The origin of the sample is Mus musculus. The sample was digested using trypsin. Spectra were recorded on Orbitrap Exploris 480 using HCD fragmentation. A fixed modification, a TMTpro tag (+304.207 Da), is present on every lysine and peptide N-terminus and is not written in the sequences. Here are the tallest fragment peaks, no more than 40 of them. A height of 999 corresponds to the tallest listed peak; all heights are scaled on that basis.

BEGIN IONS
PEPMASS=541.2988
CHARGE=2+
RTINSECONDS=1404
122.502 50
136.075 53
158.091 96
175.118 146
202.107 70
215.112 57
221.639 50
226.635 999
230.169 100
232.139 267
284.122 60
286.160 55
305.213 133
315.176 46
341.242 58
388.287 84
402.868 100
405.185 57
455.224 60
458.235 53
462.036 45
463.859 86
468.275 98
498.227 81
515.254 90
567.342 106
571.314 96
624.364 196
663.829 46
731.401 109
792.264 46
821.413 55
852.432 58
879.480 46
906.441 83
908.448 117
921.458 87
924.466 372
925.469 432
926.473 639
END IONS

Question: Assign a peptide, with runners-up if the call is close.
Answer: YVGPEGR (confidence 0.99)

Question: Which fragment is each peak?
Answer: 136.08 is imm(Y) | 158.09 is y1-NH3 | 175.12 is y1 | 215.11 is y2-NH3 | 232.14 is y2 | 284.12 is int(GPE) | 305.21 is whole tag | 458.24 is y4 | 468.28 is b1 | 498.23 is y5-NH3 | 515.25 is y5 | 567.34 is b2 | 624.36 is b3

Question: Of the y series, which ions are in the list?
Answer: y1, y2, y4 and y5.

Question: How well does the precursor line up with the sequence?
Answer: That is an error of -5.4 ppm, since the calculated m/z is 541.3017.

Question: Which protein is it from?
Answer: TBC1 domain family member 17 (Tbc1d17, Q8BYH7), residues 289 to 295.